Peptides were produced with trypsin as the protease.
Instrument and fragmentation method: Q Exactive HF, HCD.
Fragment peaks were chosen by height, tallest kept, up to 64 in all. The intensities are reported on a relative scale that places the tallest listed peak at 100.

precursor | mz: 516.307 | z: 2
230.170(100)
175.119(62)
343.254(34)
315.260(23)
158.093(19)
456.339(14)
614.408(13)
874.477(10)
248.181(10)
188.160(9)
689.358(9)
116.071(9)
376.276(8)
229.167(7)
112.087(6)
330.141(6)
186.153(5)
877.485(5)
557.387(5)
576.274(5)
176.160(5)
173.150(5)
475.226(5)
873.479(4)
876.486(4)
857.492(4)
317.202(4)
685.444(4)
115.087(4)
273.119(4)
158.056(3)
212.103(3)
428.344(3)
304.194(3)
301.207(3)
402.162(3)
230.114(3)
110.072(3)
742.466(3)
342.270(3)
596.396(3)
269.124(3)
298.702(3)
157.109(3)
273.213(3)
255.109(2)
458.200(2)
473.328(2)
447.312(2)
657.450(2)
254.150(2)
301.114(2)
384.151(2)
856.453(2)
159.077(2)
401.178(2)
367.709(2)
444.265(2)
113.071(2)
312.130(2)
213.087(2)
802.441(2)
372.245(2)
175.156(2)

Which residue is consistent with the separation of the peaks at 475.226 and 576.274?
The spacing of 101.048 matches threonine (T), whose residue mass is 101.048.

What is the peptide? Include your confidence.
(+229.16)-IITGAGDR
Match confidence: 99%

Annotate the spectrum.
112.087  imm R-NH3
157.109  y1-H2O
158.093  y1-NH3
159.077  int(TG)
175.119  y1
212.103  int(TGA-H2O)
230.114  int(TGA)
230.170  intact tag
273.119  y2-NH3
301.114  int(GAGD)
315.260  a1
330.141  y3-NH3
343.254  b1
401.178  y4-NH3
428.344  a2
456.339  b2
458.200  y5-NH3
475.226  y5
557.387  b3
576.274  y6
596.396  b4-H2O
614.408  b4
657.450  a5
685.444  b5
689.358  y7
742.466  b6
857.492  b7

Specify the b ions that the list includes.
b1, b2, b3, b4, b5, b6 and b7.